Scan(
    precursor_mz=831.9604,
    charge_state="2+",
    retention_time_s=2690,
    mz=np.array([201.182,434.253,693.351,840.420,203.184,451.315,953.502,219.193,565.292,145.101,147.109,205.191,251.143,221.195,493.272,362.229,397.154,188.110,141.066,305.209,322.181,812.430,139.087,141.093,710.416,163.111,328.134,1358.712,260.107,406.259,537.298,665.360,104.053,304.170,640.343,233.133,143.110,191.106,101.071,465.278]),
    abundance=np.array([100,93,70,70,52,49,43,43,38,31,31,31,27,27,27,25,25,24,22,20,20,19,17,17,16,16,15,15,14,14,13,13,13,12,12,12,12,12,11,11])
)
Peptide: [iTRAQ8plex]-EMQFLMQK[iTRAQ8plex]
Confidence: 0.98
Modified residues: an iTRAQ 8-plex tag on the N-terminus and an iTRAQ 8-plex tag on K8; Monoisotopic mass: 1661.9094 Da; Precursor mass error: -1.9 ppm; Explained intensity: 41%; Bonds covered: 6 of 7; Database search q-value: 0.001; Neutral mass: 1661.906 Da
What each peak is: 101.071 (Imm-Q), 104.053 (Imm-M), 305.209 (whole tag), 406.259 (a1), 434.253 (b1), 451.315 (y1), 537.298 (a2), 565.292 (b2), 665.360 (a3), 693.351 (b3), 710.416 (y3), 840.420 (b4), 953.502 (b5)

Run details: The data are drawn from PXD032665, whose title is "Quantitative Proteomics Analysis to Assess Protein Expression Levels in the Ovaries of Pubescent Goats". The sample under study is from Capra hircus. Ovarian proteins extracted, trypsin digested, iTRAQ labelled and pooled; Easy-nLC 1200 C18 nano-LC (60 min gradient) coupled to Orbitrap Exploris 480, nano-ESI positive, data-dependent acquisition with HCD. Recorded for this sample: strain: Anhui white goat; material: ovary; itraq mix: prepubertal and pubertal ovaries. Protease: trypsin.